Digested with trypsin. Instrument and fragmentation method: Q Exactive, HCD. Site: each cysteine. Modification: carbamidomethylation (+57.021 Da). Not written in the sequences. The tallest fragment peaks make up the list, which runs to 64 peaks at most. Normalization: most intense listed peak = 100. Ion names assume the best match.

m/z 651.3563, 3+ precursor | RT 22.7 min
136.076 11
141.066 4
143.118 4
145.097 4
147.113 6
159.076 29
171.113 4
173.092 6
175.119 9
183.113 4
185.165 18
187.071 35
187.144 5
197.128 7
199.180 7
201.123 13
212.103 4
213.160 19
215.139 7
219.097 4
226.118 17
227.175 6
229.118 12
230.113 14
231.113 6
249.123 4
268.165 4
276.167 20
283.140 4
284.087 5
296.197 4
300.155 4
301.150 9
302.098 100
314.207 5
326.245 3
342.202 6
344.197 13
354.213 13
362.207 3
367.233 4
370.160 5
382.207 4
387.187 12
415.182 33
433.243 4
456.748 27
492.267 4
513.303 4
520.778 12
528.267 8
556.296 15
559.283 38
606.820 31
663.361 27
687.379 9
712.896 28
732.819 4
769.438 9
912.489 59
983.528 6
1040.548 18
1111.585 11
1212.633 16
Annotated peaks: no assignments
Putative IDs: not identified